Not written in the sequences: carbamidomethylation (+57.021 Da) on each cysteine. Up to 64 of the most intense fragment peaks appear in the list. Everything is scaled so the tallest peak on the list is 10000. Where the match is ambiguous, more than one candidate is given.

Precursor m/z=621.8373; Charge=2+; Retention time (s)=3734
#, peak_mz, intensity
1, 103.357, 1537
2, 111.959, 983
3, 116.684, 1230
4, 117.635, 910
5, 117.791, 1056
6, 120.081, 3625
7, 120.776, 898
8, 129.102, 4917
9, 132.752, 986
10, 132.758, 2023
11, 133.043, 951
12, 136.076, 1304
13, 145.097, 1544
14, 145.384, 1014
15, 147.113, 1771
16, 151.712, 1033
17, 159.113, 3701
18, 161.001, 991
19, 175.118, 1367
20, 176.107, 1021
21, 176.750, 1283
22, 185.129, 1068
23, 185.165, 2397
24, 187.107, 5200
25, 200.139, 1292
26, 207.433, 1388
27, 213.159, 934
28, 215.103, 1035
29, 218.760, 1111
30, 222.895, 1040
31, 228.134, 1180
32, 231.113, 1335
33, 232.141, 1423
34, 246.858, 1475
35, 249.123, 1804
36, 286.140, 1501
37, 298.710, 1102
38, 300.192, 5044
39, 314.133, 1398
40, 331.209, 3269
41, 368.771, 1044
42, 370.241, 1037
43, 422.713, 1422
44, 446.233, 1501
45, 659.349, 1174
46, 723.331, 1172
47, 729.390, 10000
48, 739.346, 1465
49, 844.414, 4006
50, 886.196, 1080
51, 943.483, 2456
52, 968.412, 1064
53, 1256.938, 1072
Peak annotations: 175.118 y1 +R | 232.141 y2 +G | 331.209 y3 +V | 446.233 y4 +N(deam) | 729.390 y7 +PSV | 844.414 y8 +D | 422.713 y8^2 | 943.483 y9 +V | 187.107 b2 +SV | 300.192 b3 +L | 159.113 a2 | 185.165 int. VL-CO | 213.159 int. VL | 215.103 int. VD
Interpretation: SVLVDPSVN(deam)VGR
Confidence in the match: 0.99
Other candidates: nothing close
Error: -1.2 ppm | Explained intensity: 45% | Bonds covered: 8 of 11 | Residues the ladder does not order: S1-V2, P6-V8

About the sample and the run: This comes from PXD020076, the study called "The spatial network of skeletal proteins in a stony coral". The sample was prepared from Stylophora pistillata. The study maps spatial protein–protein interactions among the organic matrix proteins embedded in the skeleton of the stony coral Stylophora pistillata. Cleaned, powdered skeleton was chemically cross-linked with BS3, then decalcified in EDTA, giving EDTA-soluble and EDTA-insoluble protein fractions. Cross-linked peptides were identified by tandem mass spectrometry to build interaction networks. Sample details: material: skeleton (cleaned skeletal powder); treatment: BS3 cross-linking; extract: EDTA-soluble skeletal organic matrix. Digestion: trypsin. The measurements were made on Q Exactive HF.